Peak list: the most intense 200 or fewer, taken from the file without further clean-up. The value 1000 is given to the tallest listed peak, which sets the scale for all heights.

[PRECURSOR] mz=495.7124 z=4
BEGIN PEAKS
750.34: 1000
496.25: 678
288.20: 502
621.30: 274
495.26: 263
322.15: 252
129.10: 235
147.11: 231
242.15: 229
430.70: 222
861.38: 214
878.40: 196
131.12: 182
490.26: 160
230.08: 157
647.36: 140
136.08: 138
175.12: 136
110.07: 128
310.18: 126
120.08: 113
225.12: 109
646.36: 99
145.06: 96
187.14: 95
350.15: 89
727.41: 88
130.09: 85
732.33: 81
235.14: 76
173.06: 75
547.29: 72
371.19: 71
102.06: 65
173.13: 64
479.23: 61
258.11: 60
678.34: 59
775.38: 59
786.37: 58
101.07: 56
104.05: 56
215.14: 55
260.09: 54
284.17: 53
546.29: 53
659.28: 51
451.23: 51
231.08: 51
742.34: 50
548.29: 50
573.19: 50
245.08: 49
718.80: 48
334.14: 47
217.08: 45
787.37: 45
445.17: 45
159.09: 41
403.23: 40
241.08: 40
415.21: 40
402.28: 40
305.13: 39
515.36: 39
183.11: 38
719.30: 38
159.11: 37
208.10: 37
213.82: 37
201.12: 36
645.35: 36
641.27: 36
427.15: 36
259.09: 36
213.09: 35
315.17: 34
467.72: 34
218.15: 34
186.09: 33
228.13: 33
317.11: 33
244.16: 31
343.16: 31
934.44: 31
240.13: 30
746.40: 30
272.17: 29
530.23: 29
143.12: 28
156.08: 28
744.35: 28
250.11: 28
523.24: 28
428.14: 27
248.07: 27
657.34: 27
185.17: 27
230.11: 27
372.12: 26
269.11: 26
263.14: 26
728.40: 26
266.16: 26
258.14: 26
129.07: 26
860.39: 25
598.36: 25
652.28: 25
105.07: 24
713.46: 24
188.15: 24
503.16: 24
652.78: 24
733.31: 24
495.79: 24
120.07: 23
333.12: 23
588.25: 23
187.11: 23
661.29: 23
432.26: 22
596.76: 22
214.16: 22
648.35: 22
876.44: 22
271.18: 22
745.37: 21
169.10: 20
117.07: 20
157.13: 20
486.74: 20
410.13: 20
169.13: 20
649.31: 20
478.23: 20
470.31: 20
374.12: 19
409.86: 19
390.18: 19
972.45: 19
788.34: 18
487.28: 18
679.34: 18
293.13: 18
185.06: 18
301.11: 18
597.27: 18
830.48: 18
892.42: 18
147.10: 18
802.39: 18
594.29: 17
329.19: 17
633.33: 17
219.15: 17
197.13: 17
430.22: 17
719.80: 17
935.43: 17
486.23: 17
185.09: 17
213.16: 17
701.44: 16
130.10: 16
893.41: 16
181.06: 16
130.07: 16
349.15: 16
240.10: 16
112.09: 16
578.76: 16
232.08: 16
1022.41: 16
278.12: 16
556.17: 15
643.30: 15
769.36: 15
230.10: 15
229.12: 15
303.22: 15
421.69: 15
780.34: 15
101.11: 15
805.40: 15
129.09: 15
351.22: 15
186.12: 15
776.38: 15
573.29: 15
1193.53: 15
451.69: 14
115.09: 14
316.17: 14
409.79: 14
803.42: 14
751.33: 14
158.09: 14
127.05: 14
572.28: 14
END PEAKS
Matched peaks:
ion	m/z
y1-H2O	129.10
y1	147.11
imm H	110.07
imm F	120.08
b2	145.06
y1-NH3	130.09
imm E	102.06
imm Q	101.07
imm M	104.05
b3	260.09
y2	284.17
y5	659.28
y11^2	718.80
b5	445.17
y3	415.21
y11^2 iso1	719.30
y5-H2O	641.27
b5-H2O	427.15
y7^2	467.72
b4	317.11
y7	934.44
y4	530.23
y8-H2O^2	523.24
b5-NH3	428.14
y2-H2O	266.16
b12-H2O^2	652.28
b12-H2O^2 iso1	652.78
y9-NH3^2	588.25
b12^2	661.29
y9^2	596.76
a2	117.07
y11^2 iso2	719.80
y7 iso1	935.43
y1-H2O iso1	130.10
y6-H2O	769.36
imm K	101.11
b2-H2O	127.05
Putative peptide: SGDGQVDEEEFKEDMHK (high)
Molecular formula: C81H122N22O34S
Precursor mass error: -0.5 ppm
Share of listed intensity explained: 17%
Backbone bonds with an ion: 12 of 16
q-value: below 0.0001
Measured neutral mass: 1978.820 Da

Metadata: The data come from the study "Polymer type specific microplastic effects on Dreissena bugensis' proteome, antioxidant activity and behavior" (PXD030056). The specimen is from Dreissena rostriformis bugensis. Sample conditions: material: digestive gland. For digestion, trypsin was used. MS used: Q Exactive HF-X.